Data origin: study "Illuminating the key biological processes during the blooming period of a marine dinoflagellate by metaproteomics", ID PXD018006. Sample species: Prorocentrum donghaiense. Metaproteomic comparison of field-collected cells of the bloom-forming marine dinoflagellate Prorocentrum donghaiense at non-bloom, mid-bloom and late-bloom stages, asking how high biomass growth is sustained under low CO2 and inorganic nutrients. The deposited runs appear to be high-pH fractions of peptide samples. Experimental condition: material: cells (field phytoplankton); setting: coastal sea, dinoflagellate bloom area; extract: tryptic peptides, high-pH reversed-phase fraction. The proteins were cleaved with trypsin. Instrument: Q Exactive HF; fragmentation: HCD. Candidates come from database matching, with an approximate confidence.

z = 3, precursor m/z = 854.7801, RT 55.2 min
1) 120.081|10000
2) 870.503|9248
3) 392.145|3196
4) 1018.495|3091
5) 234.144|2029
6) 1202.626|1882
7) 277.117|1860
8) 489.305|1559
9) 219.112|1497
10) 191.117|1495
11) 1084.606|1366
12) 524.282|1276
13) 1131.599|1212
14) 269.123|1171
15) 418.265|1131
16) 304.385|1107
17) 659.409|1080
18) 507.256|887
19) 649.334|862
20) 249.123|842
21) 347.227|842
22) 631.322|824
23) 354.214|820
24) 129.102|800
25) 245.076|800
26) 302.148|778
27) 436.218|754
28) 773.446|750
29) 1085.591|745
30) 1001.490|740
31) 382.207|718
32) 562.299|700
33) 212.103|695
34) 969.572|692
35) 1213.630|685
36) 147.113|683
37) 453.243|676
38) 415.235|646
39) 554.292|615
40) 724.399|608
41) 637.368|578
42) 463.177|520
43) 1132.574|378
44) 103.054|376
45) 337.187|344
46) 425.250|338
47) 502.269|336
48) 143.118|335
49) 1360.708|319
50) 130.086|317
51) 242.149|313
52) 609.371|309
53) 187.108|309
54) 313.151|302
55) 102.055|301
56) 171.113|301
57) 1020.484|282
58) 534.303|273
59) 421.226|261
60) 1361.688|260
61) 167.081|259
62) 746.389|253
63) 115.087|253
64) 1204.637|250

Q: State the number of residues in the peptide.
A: 25 residues long.

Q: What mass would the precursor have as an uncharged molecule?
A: By the relation M = (m/z − 1.00728) × 3, M is 2561.318 Da.

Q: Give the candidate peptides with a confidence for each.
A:
* FPGM(+15.99)LSPSKGIAFEDVPNGLAALSK, confident

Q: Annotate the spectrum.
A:
m/z 147.113: y1
m/z 234.144: y2
m/z 347.227: y3
m/z 418.265: y4
m/z 489.305: y5
m/z 659.409: y7
m/z 773.446: y8
m/z 870.503: y9
m/z 969.572: y10
m/z 1084.606: y11
m/z 1213.630: y12
m/z 1360.708: y13
m/z 302.148: b3
m/z 1018.495: b10
m/z 1131.599: b11
m/z 1202.626: b12
m/z 129.102: y1-H2O
m/z 130.086: y1-NH3
m/z 1001.490: b10-NH3
m/z 143.118: GI-CO internal
m/z 171.113: GI internal
m/z 191.117: AF-CO internal
m/z 212.103: PN internal
m/z 219.112: AF internal
m/z 242.149: GIA internal
m/z 245.076: ED internal
m/z 249.123: FE-CO internal
m/z 269.123: PNG internal
m/z 277.117: FE internal
m/z 382.207: PNGL internal
m/z 392.145: FED internal
m/z 453.243: PNGLA internal
m/z 524.282: PNGLAA internal
m/z 102.055: immonium E
m/z 120.081: immonium F

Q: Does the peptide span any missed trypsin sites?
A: The enzyme failed to cut after K9, giving a count of 1.

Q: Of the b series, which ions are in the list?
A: b3, b10, b11 and b12.